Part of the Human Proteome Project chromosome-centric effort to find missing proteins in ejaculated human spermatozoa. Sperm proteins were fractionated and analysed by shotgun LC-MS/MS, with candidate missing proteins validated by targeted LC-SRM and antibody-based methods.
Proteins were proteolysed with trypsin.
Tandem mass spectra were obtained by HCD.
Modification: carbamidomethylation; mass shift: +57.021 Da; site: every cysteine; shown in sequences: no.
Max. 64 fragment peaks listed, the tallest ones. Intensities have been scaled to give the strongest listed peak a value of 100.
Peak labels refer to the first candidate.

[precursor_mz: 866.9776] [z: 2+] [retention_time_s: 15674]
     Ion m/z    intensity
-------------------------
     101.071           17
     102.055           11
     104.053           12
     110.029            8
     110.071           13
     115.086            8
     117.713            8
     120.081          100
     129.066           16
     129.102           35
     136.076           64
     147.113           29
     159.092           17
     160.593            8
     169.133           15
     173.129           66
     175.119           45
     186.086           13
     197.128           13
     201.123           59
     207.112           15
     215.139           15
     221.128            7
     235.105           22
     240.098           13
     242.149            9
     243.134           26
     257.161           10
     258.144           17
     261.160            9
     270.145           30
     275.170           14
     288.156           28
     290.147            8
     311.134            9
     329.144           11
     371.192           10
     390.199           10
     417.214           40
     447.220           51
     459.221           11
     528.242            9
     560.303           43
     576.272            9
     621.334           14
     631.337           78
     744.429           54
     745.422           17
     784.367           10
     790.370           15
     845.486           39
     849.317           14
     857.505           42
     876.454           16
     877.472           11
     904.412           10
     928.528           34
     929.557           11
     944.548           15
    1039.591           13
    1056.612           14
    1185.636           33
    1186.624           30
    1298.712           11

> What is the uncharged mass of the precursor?
1731.941 Da. Working: subtract the proton mass 1.00728 from the m/z, then multiply by 2.

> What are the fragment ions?
y(1) = 147.11, y(2) = 275.17, y(3) = 390.20, y(4) = 447.22, y(5) = 560.30, y(6) = 631.34, y(7) = 744.43, y(8) = 857.51, y(9) = 928.53, y(10) = 1056.61, y(11) = 1185.64, y(12) = 1298.71, b(2) = 201.12, b(3) = 288.16, b(8) = 876.45, y(1)-H2O = 129.10, y(2)-H2O = 257.16, y(2)-NH3 = 258.14, y(10)-NH3 = 1039.59, b(3)-H2O = 270.15, b(4)-H2O = 417.21, a(2) = 173.13, int(SF-CO) = 207.11, int(LE-CO) = 215.14, int(SF) = 235.11, int(ALG) = 242.15, int(LE) = 243.13, int(FL) = 261.16, int(EQA-H2O) = 311.13, int(EQA) = 329.14, int(LEQ) = 371.19, Imm-Q = 101.07, Imm-E = 102.06, Imm-F = 120.08

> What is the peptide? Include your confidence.
1. SLSFLEQAIIALGDQK - almost certain

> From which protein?
Kinesin-like protein KIF9 (KIF9, Q9HAQ2), residues 271 to 286.

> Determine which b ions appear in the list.
b2, b3 and b8.

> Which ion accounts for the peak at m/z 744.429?
The m/z 744.429 peak is y(7), meaning the last 7 residues (IALGDQK), charge 1+.